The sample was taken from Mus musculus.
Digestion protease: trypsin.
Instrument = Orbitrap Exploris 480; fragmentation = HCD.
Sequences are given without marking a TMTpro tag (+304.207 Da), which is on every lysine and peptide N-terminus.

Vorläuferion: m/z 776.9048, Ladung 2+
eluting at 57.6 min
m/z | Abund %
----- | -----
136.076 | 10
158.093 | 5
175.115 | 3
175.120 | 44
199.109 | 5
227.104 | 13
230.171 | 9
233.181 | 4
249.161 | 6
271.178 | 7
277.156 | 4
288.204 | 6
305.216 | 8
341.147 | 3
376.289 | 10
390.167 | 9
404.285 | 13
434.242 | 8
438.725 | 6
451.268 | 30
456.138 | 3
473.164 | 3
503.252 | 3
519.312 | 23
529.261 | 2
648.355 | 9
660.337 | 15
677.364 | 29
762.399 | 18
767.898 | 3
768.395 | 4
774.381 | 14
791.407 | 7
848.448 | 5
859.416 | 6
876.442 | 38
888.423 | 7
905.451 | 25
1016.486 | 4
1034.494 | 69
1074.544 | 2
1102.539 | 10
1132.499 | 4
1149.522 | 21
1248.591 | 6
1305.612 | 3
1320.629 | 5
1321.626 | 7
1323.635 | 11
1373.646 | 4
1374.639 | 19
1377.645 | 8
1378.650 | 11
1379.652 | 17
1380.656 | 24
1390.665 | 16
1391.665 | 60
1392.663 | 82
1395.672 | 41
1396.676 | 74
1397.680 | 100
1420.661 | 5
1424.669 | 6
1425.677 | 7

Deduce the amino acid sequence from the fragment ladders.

Since the precursor at m/z 776.9048 has charge 2+, its neutral mass is 1551.795 Da.

Reading the y ions from the C-terminus, with water plus a proton (19.018) as the start:
y1 175.120: +156.102 = R
y2 288.204: +113.084 = L/I
y3 451.268: +163.064 = Y
y5 677.364: +226.096 = maybe E + P; order not shown
y6 791.407: +114.043 = N
y7 905.451: +114.044 = N
y8 1034.494: +129.043 = E
y9 1149.522: +115.028 = D
From the end of the y ladder to the whole peptide (MH+): 403.28 = V with the terminal +304.21

Here is the b series, read from the N-terminus and starting from a proton (1.007):
b1 404.285: +403.278 = V with the terminal +304.21
b2 519.312: +115.027 = D
b3 648.355: +129.043 = E
b4 762.399: +114.044 = N
b5 876.442: +114.043 = N
b7 1102.539: +226.097 = maybe E + P; order not shown
Last b ion to MH+ minus water: 432.25 = a stretch of undetermined residues

From these steps alone: VDENN[gap 226.097]YLR. L is written for L/I.

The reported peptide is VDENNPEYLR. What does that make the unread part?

226.097: PE, 226.095 by calculation
Its calculated mass is 1551.785 Da, and the precursor gives 1551.795.

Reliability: firm, 99%
Explained peaks: 136.076 = imm(Y) | 158.093 = y1-NH3+ | 175.120 = y1+ | 199.109 = internal-PE-CO | 227.104 = internal-PE | 249.161 = internal-YL-CO | 271.178 = y2-NH3+ | 277.156 = internal-YL | 288.204 = y2+ | 305.216 = whole tag | 341.147 = internal-NPE | 376.289 = a1+ | 390.167 = internal-PEY | 404.285 = b1+ | 434.242 = y3-NH3+ | 451.268 = y3+ | 473.164 = internal-DENN | 503.252 = internal-PEYL | 519.312 = b2+ | 648.355 = b3+ | 660.337 = y5-NH3+ | 677.364 = y5+ | 762.399 = b4+ | 767.898 = parent-H2O++ | 768.395 = parent-NH3++ | 774.381 = y6-NH3+ | 791.407 = y6+ | 848.448 = a5+ | 859.416 = b5-NH3+ | 876.442 = b5+ | 888.423 = y7-NH3+ | 905.451 = y7+ | 1016.486 = y8-H2O+ | 1034.494 = y8+ | 1074.544 = a7+ | 1102.539 = b7+ | 1132.499 = y9-NH3+ | 1149.522 = y9+